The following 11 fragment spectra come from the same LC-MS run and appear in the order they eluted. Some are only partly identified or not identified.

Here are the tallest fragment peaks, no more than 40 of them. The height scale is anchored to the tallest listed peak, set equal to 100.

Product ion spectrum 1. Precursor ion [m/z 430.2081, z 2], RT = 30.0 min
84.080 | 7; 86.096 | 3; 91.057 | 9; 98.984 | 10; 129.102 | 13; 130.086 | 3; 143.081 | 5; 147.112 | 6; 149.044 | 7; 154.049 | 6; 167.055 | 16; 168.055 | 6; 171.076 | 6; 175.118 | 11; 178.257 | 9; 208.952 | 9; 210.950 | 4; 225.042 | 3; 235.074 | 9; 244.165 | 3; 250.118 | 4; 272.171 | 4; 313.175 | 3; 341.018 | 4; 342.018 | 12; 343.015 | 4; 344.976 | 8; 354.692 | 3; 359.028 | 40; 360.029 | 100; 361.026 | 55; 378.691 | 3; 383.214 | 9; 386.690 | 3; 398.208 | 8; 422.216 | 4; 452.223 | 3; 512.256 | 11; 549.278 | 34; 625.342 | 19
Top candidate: SM(+15.99)IEHAR
Match confidence: 90%
Formula: C34H58N12O12S
Theoretical neutral mass: 858.4018 Da
Backbone bonds with an ion: 5 of 6
Observed mass: 858.402 Da
Order not shown by the fragments: H5-A6
Peaks accounted for: [(86.096, "immonium L/I"), (171.076, "b2-CH4SO"), (175.118, "y1"), (235.074, "b2"), (313.175, "y5^2+"), (354.692, "y6-CH4SO^2+"), (383.214, "y3"), (386.690, "y6^2+"), (398.208, "parent-CH4SO^2+"), (512.256, "y4"), (625.342, "y5")]

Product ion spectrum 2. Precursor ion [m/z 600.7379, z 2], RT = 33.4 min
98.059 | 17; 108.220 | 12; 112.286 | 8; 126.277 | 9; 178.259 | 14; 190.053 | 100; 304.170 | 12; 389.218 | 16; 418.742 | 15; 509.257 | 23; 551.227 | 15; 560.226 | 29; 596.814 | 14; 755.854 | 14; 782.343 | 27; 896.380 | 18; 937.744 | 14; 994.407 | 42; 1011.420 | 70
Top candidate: (+42.01)-M(+15.99)DNGTDSSTSK
Match confidence: 90%
Formula: C44H73N13O24S
Theoretical neutral mass: 1199.4612 Da
Backbone bonds with an ion: 4 of 10
Observed mass: 1199.461 Da
Order not shown by the fragments: G4-D6, S7-K11
Peaks accounted for: [(190.053, "b1"), (509.257, "y5"), (782.343, "y8"), (896.380, "y9"), (994.407, "y10-NH3"), (1011.420, "y10")]

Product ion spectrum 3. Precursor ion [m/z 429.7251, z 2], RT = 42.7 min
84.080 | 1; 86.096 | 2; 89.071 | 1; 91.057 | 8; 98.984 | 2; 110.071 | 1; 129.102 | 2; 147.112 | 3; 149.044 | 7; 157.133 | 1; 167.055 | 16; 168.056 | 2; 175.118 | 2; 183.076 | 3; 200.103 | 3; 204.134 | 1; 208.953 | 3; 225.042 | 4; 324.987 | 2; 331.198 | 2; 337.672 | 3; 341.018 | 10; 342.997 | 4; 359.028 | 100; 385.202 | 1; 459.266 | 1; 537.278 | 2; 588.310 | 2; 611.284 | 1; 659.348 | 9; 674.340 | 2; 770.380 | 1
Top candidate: AQAENLGR
Match confidence: 90%
Formula: C34H59N13O13
Theoretical neutral mass: 857.4355 Da
Backbone bonds with an ion: 4 of 7
Observed mass: 857.436 Da
Order not shown by the fragments: A1-Q2, N5-G7
Peaks accounted for: [(86.096, "immonium L/I"), (175.118, "y1"), (183.076, "b2-NH3"), (200.103, "b2"), (385.202, "y7-H2O^2+"), (459.266, "y4"), (588.310, "y5"), (659.348, "y6"), (770.380, "y7-NH3")]

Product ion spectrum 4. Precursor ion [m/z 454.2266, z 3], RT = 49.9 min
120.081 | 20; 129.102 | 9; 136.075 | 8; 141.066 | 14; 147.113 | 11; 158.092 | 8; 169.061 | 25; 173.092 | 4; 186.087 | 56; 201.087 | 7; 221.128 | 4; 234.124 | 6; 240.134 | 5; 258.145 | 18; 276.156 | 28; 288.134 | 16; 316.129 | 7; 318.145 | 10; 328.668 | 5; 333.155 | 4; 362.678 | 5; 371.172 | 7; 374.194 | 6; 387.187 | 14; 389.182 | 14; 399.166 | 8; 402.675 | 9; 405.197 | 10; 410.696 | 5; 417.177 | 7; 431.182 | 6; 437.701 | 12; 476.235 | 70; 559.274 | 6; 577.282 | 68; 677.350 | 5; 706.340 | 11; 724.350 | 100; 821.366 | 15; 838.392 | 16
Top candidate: VHHFYSEQVSK
Match confidence: 90%
Formula: C62H89N17O18
Theoretical neutral mass: 1359.6571 Da
Backbone bonds with an ion: 3 of 10
Observed mass: 1359.658 Da
Order not shown by the fragments: V1-H3, F4-Y5, S6-S10
Peaks accounted for: [(120.081, "immonium F"), (129.102, "y1-H2O"), (136.075, "immonium Y"), (147.113, "y1"), (374.194, "b3"), (677.350, "y6")]
Further peaks fit a co-eluting peptide: ANFTAEEK, 2+, precursor 455.22. Ions: b2 186.087, y2 276.156, b3 333.155, y3 405.197, y4 476.235, y5 577.282, y6 724.350, y7 838.392

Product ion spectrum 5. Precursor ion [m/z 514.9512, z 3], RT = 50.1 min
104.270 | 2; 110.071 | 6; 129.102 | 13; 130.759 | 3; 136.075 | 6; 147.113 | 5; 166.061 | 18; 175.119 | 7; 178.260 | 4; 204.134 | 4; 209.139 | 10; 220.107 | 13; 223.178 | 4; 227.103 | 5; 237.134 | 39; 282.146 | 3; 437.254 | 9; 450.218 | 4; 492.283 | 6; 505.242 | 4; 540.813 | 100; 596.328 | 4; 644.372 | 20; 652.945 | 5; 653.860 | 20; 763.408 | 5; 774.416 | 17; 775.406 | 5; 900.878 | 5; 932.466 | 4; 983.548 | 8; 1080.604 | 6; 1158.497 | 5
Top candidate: VHPEPPNKPGITTR
Match confidence: 90%
Formula: C68H111N21O20
Theoretical neutral mass: 1541.8314 Da
Backbone bonds with an ion: 5 of 13
Observed mass: 1541.832 Da
Order not shown by the fragments: V1-H2, P3-E4, P6-K8, P9-T13
Peaks accounted for: [(110.071, "immonium H"), (175.119, "y1"), (209.139, "a2"), (227.103, "internal PE"), (237.134, "b2"), (492.283, "y9^2+"), (540.813, "y10^2+"), (596.328, "y11-H2O^2+"), (644.372, "y6"), (653.860, "y12^2+"), (983.548, "y9"), (1080.604, "y10")]

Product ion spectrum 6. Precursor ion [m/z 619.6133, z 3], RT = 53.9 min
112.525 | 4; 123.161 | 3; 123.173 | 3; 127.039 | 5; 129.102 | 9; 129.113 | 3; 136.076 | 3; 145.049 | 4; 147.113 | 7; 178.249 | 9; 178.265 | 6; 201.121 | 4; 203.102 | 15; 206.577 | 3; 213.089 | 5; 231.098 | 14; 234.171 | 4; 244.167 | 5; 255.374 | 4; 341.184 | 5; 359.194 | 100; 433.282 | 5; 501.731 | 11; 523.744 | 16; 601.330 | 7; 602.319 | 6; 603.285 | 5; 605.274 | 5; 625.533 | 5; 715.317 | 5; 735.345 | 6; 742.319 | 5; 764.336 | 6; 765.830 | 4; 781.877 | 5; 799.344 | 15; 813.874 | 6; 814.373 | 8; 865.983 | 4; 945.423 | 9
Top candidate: TEVNKEEDLGDM(+15.99)SM(+15.99)VK
Match confidence: 90%
Formula: C74H125N19O32S2
Theoretical neutral mass: 1855.8179 Da
Backbone bonds with an ion: 6 of 15
Observed mass: 1855.818 Da
Order not shown by the fragments: T1-E2, N4-D8, D11-V15
Peaks accounted for: [(129.102, "y1-H2O"), (147.113, "y1"), (203.102, "a2"), (213.089, "b2-H2O"), (231.098, "b2"), (742.319, "y6"), (764.336, "y13^2+"), (781.877, "y14-CH4SO^2+"), (799.344, "y7"), (813.874, "y14^2+"), (814.373, "y14^2+ iso1"), (945.423, "b8")]

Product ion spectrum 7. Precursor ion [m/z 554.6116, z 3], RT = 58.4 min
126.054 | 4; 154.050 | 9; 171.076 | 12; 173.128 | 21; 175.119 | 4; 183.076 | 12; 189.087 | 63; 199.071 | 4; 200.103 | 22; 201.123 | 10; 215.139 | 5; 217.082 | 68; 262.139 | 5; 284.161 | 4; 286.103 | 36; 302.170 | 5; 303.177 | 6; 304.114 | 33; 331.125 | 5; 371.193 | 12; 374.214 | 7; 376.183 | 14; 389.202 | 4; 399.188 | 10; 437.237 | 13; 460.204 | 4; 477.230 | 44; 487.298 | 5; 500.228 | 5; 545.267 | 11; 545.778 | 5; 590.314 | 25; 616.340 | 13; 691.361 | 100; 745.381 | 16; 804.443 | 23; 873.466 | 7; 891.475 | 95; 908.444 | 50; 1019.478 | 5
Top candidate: LSIEDSPTSSADSKPK
Match confidence: 60%
Observed mass: 1660.813 Da
Peaks accounted for: [(173.128, "a2"), (201.123, "b2")]
Further peaks fit a co-eluting peptide: AQYEEIAQR, 2+, precursor 554.27. Ions: y1 175.119, b2 200.103, y2 303.177, y3 374.214, y4 487.298, y5 616.340, y6 745.381, y7 908.444

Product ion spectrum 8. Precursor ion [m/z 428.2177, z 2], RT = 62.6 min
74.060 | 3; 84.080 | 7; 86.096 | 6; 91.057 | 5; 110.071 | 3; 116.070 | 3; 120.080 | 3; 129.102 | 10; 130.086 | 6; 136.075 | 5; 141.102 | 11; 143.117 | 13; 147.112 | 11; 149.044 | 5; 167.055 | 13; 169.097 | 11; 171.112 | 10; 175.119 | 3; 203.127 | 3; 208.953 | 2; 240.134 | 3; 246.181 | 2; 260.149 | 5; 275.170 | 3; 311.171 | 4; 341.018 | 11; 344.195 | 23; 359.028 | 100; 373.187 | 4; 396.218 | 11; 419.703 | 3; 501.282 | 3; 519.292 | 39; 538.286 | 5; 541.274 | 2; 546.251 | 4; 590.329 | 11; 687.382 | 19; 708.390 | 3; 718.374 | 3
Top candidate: M(+15.99)GLEYVK
Match confidence: 90%
Formula: C38H62N8O12S
Theoretical neutral mass: 854.4208 Da
Backbone bonds with an ion: 4 of 6
Observed mass: 854.421 Da
Order not shown by the fragments: G2-L3, E4-Y5
Peaks accounted for: [(84.080, "immonium K-NH3"), (86.096, "immonium L/I"), (129.102, "y1-H2O"), (130.086, "y1-NH3"), (136.075, "immonium Y"), (147.112, "y1"), (246.181, "y2"), (396.218, "parent-CH4SO^2+"), (419.703, "parent-NH3^2+"), (538.286, "y4"), (708.390, "y6")]

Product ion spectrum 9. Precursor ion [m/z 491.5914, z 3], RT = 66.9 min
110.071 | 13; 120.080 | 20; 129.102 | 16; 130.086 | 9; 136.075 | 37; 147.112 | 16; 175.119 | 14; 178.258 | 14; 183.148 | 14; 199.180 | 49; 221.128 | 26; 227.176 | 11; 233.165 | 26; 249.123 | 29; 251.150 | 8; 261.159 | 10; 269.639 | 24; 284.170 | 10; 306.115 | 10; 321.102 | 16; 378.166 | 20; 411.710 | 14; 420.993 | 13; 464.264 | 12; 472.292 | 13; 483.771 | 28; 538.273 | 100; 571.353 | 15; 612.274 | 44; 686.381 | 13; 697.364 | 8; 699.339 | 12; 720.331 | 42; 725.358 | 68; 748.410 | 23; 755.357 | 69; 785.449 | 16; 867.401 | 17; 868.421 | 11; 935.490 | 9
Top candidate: DNRPEIPLPHER
Match confidence: 90%
Formula: C63H101N21O20
Theoretical neutral mass: 1471.7532 Da
Backbone bonds with an ion: 5 of 11
Observed mass: 1471.752 Da
Order not shown by the fragments: D1-E5, P9-E11
Peaks accounted for: [(110.071, "immonium H"), (175.119, "y1"), (269.639, "y4^2+"), (411.710, "b7^2+"), (538.273, "y4"), (612.274, "b5"), (697.364, "a6"), (725.358, "b6"), (748.410, "y6"), (935.490, "b8")]

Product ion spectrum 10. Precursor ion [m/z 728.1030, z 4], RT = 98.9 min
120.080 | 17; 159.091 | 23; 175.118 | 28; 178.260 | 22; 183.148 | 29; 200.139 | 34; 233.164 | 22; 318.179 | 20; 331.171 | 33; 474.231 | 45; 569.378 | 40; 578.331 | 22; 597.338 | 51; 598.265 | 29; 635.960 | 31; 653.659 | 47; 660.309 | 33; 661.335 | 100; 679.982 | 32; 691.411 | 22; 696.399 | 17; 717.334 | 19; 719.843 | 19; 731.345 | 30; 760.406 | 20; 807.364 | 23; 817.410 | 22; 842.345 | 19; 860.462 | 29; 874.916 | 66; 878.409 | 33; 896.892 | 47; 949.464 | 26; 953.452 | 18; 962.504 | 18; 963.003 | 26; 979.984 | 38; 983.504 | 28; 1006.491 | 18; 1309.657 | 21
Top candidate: TM(+15.99)NHNDLIWVHDYHLMLVPEM(+15.99)LR
Match confidence: 90%
Formula: C129H197N35O36S3
Theoretical neutral mass: 2908.3823 Da
Backbone bonds with an ion: 6 of 22
Observed mass: 2908.383 Da
Order not shown by the fragments: T1-L7, I8-H14, M16-L17, P19-L22
Peaks accounted for: [(159.091, "immonium W"), (175.118, "y1"), (331.171, "y5^2+"), (597.338, "y5-CH4SO"), (598.265, "b14^3+"), (635.960, "b15^3+"), (661.335, "y5"), (696.399, "y6-CH4SO"), (717.334, "b17^3+"), (760.406, "y6"), (842.345, "b7"), (896.892, "b14^2+")]

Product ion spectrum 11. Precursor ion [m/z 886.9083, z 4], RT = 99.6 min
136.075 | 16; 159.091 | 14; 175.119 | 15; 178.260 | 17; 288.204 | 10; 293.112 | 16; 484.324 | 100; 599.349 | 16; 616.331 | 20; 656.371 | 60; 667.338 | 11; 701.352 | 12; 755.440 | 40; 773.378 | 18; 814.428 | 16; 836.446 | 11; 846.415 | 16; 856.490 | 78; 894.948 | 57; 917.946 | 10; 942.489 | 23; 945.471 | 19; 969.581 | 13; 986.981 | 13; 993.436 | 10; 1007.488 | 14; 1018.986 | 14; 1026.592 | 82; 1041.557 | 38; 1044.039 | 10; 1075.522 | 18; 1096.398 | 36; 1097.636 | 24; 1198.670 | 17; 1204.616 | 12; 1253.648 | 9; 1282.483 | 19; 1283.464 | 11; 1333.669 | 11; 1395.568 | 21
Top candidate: DMGGRDEGYDWLIM(+15.99)TPGVGLDDKGDALGQQYR
Match confidence: 90%
Formula: C151H230N42O53S2
Theoretical neutral mass: 3543.6035 Da
Backbone bonds with an ion: 9 of 31
Observed mass: 3543.604 Da
Order not shown by the fragments: D1-D10, G17-K23, G24-Y31
Peaks accounted for: [(136.075, "immonium Y"), (159.091, "immonium W"), (175.119, "y1"), (846.415, "y16^2+"), (894.948, "y17^2+"), (945.471, "y18^2+"), (1007.488, "y9"), (1018.986, "y19^2+"), (1075.522, "y20^2+"), (1096.398, "b10"), (1282.483, "b11"), (1395.568, "b12")]

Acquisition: The sample: organism: Saccharomyces cerevisiae. Protein digestion was performed with trypsin. Method used for fragmentation: HCD.